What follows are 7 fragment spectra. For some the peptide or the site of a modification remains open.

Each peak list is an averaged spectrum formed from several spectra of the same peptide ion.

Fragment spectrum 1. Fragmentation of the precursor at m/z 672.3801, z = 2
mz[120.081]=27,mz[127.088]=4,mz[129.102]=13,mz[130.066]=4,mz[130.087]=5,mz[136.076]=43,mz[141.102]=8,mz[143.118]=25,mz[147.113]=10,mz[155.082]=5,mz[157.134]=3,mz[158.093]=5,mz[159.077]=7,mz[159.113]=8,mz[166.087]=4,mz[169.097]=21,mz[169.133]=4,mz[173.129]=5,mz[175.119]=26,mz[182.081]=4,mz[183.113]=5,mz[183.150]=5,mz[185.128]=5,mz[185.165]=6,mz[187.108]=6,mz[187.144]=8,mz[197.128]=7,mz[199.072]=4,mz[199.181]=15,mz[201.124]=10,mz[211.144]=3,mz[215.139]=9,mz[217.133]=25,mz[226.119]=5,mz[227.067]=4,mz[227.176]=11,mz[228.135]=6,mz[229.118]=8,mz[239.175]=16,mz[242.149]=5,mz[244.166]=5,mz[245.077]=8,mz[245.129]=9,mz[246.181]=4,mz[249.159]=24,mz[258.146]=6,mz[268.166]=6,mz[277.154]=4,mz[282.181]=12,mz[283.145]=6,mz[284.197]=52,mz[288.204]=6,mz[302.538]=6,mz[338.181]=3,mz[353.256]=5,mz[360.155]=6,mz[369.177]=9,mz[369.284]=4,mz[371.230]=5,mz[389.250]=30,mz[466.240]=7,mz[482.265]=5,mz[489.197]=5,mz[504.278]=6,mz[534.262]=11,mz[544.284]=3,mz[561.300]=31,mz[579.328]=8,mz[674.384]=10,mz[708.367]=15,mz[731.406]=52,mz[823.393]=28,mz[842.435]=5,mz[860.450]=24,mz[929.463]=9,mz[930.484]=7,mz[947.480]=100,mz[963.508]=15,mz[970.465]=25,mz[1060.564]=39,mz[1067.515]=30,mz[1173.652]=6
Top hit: GLLLSEGIGDTLR
Confidence: 0.99
Formula: C58H102N16O20
Intensity explained: 48%
Residues the ladder does not order: G1-L2
Assigned peaks: 175.12 -> y(1), 288.20 -> y(2), 389.25 -> y(3), 504.28 -> y(4), 561.30 -> y(5), 674.38 -> y(6), 731.41 -> y(7), 860.45 -> y(8), 947.48 -> y(9), 1060.56 -> y(10), 1173.65 -> y(11), 284.20 -> b(3), 158.09 -> y(1)-NH3, 842.44 -> y(8)-H2O, 929.46 -> y(9)-H2O, 143.12 -> a(2), 173.13 -> int LS-CO, 183.11 -> int LS-H2O, 187.14 -> int TL-CO, 197.13 -> int TL-H2O, 199.18 -> int LL-CO, 201.12 -> int LS, 215.14 -> int TL, 227.18 -> int LL, 228.14 -> int GIG

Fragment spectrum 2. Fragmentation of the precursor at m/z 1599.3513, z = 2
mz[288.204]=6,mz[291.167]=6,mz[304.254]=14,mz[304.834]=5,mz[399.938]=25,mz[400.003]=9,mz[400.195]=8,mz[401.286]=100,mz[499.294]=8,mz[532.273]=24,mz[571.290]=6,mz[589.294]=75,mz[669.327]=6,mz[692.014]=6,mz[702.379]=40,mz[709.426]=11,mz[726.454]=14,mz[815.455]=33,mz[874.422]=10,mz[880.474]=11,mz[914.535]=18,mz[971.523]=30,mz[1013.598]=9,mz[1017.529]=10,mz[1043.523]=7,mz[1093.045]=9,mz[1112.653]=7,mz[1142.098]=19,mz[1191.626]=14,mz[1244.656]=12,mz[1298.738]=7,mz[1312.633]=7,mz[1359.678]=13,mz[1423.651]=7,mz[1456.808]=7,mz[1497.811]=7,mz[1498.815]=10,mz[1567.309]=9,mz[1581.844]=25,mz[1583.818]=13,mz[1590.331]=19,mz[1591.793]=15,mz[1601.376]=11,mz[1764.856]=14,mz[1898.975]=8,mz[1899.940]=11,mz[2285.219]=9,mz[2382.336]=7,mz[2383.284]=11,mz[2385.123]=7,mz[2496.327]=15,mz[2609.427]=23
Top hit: HFGPTQVLHNIDLN[Deamidated]IAQGEVVVIIGPSGSGK
Confidence: 0.90
Formula: C143H229N39O44
Intensity explained: 48%
Residues the ladder does not order: H1-L8, N10-I11, L13-I15, A16-Q17, G18-E19, P26-G28, S29-K31
Assigned peaks: 291.17 -> y(3), 532.27 -> y(6), 589.29 -> y(7), 702.38 -> y(8), 815.46 -> y(9), 914.54 -> y(10), 1013.60 -> y(11), 1112.65 -> y(12), 1298.74 -> y(14), 1497.81 -> y(16), 880.47 -> b(8), 1017.53 -> b(9), 1244.66 -> b(11), 1359.68 -> b(12), 1899.94 -> b(17), 1043.52 -> b(19)(2+), 1093.05 -> b(20)(2+), 2383.28 -> b(22), 2496.33 -> b(23), 2609.43 -> b(24), 571.29 -> y(7)-H2O, 1590.33 -> precursor-H2O(2+), 1498.82 -> y(16)+i

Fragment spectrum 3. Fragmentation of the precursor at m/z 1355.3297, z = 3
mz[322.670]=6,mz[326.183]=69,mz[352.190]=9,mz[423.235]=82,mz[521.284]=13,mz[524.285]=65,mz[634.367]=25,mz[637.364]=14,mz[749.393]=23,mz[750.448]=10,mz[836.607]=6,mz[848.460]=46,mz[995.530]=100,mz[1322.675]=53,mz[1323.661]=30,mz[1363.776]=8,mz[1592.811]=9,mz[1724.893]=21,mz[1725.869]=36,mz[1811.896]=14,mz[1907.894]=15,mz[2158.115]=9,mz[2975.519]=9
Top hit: HLAGAAIDVFPTEPATNSDPFTSPLC[Carbamidomethyl]EFDNVLLTPHIG
Confidence: 0.90
Formula: C183H275N45O58S
Intensity explained: 83%
Residues the ladder does not order: H1-A6, P11-E13, P14-D19, P20-T22, S23-V31, H36-G38
Assigned peaks: 326.18 -> y(3), 423.24 -> y(4), 524.29 -> y(5), 637.36 -> y(6), 750.45 -> y(7), 1811.90 -> y(16), 521.28 -> b(6), 634.37 -> b(7), 749.39 -> b(8), 848.46 -> b(9), 995.53 -> b(10), 1322.68 -> b(13), 1907.89 -> b(19), 1323.66 -> b(13)+i

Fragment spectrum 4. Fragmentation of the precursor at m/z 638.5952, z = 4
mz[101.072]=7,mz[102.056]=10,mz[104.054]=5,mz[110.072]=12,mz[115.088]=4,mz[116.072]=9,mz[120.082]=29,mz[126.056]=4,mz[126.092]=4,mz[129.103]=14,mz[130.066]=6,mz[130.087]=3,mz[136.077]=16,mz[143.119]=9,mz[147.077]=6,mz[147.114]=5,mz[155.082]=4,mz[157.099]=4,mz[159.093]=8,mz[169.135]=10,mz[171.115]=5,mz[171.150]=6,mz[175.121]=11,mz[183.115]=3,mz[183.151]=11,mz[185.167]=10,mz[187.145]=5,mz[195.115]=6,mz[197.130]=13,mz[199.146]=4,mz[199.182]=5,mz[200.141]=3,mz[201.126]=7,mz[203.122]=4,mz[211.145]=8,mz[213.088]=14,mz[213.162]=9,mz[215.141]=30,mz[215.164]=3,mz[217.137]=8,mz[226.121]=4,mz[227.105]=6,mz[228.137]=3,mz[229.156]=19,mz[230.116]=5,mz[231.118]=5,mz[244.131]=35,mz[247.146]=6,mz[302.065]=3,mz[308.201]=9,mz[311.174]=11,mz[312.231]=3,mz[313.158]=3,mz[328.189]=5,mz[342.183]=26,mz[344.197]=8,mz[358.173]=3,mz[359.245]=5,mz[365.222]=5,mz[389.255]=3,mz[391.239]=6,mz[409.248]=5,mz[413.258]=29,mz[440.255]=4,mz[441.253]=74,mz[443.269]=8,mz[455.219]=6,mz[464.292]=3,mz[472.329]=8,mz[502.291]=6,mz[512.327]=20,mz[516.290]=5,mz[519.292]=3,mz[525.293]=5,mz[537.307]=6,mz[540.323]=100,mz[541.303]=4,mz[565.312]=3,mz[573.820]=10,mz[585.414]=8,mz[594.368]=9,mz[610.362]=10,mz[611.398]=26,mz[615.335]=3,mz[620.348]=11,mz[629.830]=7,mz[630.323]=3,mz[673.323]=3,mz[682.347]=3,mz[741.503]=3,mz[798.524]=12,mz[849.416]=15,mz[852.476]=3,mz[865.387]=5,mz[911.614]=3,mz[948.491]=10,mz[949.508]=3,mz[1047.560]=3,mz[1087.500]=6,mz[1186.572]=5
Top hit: GLYAHMLN[Deamidated]GEVPDLELGGVLIALR
Confidence: 0.90
Formula: C115H187N29O34S
Intensity explained: 13%
Residues the ladder does not order: G1-L2, Y3-M6, L7-E10, P12-E15, G18-V19, A22-L23
Assigned peaks: 175.12 -> y(1), 359.25 -> y(3), 472.33 -> y(4), 585.41 -> y(5), 741.50 -> y(7), 798.52 -> y(8), 911.61 -> y(9), 171.12 -> b(2), 673.32 -> b(6), 1087.50 -> b(10), 1186.57 -> b(11), 143.12 -> a(2), 102.06 -> immonium E, 104.05 -> immonium M, 110.07 -> immonium H, 136.08 -> immonium Y

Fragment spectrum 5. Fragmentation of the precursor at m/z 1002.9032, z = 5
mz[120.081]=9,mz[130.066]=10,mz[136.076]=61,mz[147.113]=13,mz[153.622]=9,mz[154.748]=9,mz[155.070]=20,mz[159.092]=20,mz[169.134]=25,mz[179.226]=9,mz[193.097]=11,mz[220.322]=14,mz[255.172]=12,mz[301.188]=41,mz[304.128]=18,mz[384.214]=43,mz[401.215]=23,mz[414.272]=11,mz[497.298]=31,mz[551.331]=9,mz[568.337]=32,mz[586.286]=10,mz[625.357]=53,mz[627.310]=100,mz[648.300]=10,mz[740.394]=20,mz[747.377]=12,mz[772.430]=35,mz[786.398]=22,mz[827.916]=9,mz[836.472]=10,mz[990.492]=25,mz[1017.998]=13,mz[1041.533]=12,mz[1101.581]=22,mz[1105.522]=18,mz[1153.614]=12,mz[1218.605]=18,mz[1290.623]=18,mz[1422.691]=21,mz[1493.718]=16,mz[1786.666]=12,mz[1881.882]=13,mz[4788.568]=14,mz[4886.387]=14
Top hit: GYGQEIVETLAEYASVPVWN[Deamidated]GLTNEFHPTQLLADLLTMQEHLPGK
Confidence: 0.50
Other contenders: GYGQEIVETLAEYASVPVWNGLTN[Deamidated]EFHPTQLLADLLTMQEHLPGK 0.10
Assigned peaks (first sequence): 147.11 -> y(1), 301.19 -> y(3), 414.27 -> y(4), 551.33 -> y(5), 1153.61 -> y(10), 648.30 -> b(6), 1290.62 -> b(12), 193.10 -> a(2), 120.08 -> immonium F, 136.08 -> immonium Y, 159.09 -> immonium W

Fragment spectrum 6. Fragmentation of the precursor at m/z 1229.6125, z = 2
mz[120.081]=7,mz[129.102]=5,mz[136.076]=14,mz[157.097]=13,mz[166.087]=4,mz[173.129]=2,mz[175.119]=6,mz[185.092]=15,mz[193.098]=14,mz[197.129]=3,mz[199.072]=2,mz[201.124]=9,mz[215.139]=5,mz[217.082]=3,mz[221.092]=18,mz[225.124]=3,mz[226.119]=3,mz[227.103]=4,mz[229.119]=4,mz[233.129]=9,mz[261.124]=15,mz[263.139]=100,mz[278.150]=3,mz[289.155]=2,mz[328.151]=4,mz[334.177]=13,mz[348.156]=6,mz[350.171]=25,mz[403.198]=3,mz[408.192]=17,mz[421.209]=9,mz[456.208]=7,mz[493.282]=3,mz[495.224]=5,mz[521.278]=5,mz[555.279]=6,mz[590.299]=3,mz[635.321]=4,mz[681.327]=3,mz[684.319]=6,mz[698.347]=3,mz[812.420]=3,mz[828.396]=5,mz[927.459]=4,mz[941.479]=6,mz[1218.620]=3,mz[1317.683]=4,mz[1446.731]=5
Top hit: GYLSPYFINKPETGAVELESPF
Confidence: 0.90
Formula: C116H168N24O35
Intensity explained: 85%
Residues the ladder does not order: G1-Y2, P5-Y6, N9-E19
Assigned peaks: 166.09 -> y(1), 263.14 -> y(2), 350.17 -> y(3), 221.09 -> b(2), 334.18 -> b(3), 421.21 -> b(4), 681.33 -> b(6), 828.40 -> b(7), 941.48 -> b(8), 403.20 -> b(4)-H2O, 193.10 -> a(2), 157.10 -> int SP-CO, 173.13 -> int LS-CO, 185.09 -> int SP, 199.07 -> int ES-H2O, 201.12 -> int LS, 217.08 -> int ES, 227.10 -> int PE, 229.12 -> int VE, 233.13 -> int PY-CO, 261.12 -> int PY, 328.15 -> int PET, 348.16 -> int SPY, 408.19 -> int PYF, 456.21 -> int PETGA, 495.22 -> int SPYF, 521.28 -> int PYFI, 555.28 -> int PETGAV, 635.32 -> int PYFIN, 120.08 -> immonium F, 136.08 -> immonium Y

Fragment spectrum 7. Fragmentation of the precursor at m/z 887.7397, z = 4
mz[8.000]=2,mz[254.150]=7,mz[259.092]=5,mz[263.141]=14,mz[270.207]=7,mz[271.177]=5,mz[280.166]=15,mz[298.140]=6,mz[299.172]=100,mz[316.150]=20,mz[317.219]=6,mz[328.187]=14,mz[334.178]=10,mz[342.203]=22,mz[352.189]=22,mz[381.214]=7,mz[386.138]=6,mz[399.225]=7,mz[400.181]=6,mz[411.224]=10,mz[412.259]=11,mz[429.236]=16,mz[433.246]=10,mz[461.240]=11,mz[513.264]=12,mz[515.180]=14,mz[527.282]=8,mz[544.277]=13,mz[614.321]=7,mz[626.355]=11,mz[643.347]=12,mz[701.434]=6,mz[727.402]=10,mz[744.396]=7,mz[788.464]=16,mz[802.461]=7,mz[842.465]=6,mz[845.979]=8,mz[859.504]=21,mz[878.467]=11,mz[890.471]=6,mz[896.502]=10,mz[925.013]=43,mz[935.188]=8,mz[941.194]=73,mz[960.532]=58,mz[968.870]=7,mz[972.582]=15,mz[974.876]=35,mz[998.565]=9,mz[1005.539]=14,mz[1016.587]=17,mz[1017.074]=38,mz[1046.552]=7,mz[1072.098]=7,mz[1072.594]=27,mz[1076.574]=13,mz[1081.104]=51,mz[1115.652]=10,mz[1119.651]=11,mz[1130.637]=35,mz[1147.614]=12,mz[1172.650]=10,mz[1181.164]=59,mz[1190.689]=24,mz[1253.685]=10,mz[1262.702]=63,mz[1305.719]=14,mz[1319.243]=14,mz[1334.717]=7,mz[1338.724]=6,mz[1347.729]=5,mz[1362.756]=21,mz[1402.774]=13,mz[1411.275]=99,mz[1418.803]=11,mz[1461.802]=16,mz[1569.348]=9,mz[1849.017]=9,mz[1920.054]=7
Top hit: GQIIDVTPSLYTVQLAGTSGKLDAFLASIRDVAK
Confidence: 0.99
Formula: C159H263N41O50
Intensity explained: 76%
Residues the ladder does not order: G1-I3, G20-K21, I29-D31, V32-K34
Assigned peaks: 317.22 -> y(3), 701.43 -> y(6), 788.46 -> y(7), 859.50 -> y(8), 972.58 -> y(9), 1119.65 -> y(10), 1190.69 -> y(11), 1305.72 -> y(12), 1418.80 -> y(13), 802.46 -> y(15)(2+), 845.98 -> y(16)(2+), 896.50 -> y(17)(2+), 1849.02 -> y(18), 925.01 -> y(18)(2+), 1920.05 -> y(19), 960.53 -> y(19)(2+), 1017.07 -> y(20)(2+), 1081.10 -> y(21)(2+), 1130.64 -> y(22)(2+), 1181.16 -> y(23)(2+), 1262.70 -> y(24)(2+), 1319.24 -> y(25)(2+), 1362.76 -> y(26)(2+), 1411.28 -> y(27)(2+), 941.19 -> y(27)(3+), 1461.80 -> y(28)(2+), 974.88 -> y(28)(3+), 299.17 -> b(3), 412.26 -> b(4), 527.28 -> b(5), 626.36 -> b(6), 727.40 -> b(7), 842.47 -> y(8)-NH3, 1072.10 -> y(21)-H2O(2+), 1072.59 -> y(21)-NH3(2+), 1253.69 -> y(24)-H2O(2+), 1402.77 -> y(27)-NH3(2+), 271.18 -> a(3), 298.14 -> int DVT-H2O, 316.15 -> int DVT, 328.19 -> int IDV, 342.20 -> int IID, 399.23 -> int TPSL, 429.24 -> int IDVT, 461.24 -> int PSLY

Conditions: Species: Escherichia coli. The peptide ions were fragmented by HCD.